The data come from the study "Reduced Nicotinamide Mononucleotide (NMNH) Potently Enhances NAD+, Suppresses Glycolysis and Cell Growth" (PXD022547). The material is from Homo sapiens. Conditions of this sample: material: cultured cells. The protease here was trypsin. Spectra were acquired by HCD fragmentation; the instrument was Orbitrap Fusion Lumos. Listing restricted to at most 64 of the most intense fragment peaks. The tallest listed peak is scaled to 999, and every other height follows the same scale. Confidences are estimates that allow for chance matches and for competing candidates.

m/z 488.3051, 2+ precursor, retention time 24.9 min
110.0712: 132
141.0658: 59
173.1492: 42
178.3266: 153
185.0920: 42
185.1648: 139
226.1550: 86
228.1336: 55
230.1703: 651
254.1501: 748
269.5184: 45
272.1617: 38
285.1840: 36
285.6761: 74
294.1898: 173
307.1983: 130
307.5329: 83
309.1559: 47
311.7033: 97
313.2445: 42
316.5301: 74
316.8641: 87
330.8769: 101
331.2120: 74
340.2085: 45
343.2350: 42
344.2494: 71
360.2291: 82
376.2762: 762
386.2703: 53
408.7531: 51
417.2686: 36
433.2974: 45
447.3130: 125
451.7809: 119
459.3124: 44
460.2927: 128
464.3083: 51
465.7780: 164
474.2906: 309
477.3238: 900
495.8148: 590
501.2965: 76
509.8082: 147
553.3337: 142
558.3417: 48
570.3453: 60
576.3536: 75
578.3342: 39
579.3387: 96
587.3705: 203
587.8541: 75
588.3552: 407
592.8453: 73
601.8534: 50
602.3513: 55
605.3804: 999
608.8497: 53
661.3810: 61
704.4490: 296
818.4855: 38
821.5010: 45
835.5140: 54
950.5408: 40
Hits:
1) GTLVQTK[+229.1629] - highly likely
Modified residues: a TMT 6/10/11-plex tag on K7 | Elemental formula: C40[13C]4H79N10[15N]O13 | Matched intensity: 53% | Bonds covered: 4 of 6 | Neutral mass: 974.596 Da
Ions assigned:
110.0712: 132 (unknown)
141.0658: 59 (b2-H2O)
173.1492: 42 (unknown)
178.3266: 153 (unknown)
185.0920: 42 (unknown)
185.1648: 139 (unknown)
226.1550: 86 (unknown)
228.1336: 55 (int(VQ))
230.1703: 651 (cleaved tag)
254.1501: 748 (b3-H2O)
269.5184: 45 (unknown)
272.1617: 38 (b3)
285.1840: 36 (unknown)
285.6761: 74 (unknown)
294.1898: 173 (unknown)
307.1983: 130 (unknown)
307.5329: 83 (unknown)
309.1559: 47 (unknown)
311.7033: 97 (unknown)
313.2445: 42 (unknown)
316.5301: 74 (unknown)
316.8641: 87 (unknown)
330.8769: 101 (unknown)
331.2120: 74 (unknown)
340.2085: 45 (unknown)
343.2350: 42 (unknown)
344.2494: 71 (unknown)
360.2291: 82 (unknown)
376.2762: 762 (y1)
386.2703: 53 (unknown)
408.7531: 51 (unknown)
417.2686: 36 (unknown)
433.2974: 45 (unknown)
447.3130: 125 (unknown)
451.7809: 119 (unknown)
459.3124: 44 (y2-H2O)
460.2927: 128 (y2-NH3)
464.3083: 51 (unknown)
465.7780: 164 (unknown)
474.2906: 309 (unknown)
477.3238: 900 (y2)
495.8148: 590 (unknown)
501.2965: 76 (unknown)
509.8082: 147 (unknown)
553.3337: 142 (unknown)
558.3417: 48 (unknown)
570.3453: 60 (unknown)
576.3536: 75 (unknown)
578.3342: 39 (unknown)
579.3387: 96 (unknown)
587.3705: 203 (y3-H2O)
587.8541: 75 (unknown)
588.3552: 407 (y3-NH3)
592.8453: 73 (unknown)
601.8534: 50 (unknown)
602.3513: 55 (unknown)
605.3804: 999 (y3)
608.8497: 53 (unknown)
661.3810: 61 (unknown)
704.4490: 296 (y4)
818.4855: 38 (unknown)
821.5010: 45 (unknown)
835.5140: 54 (unknown)
950.5408: 40 (unknown)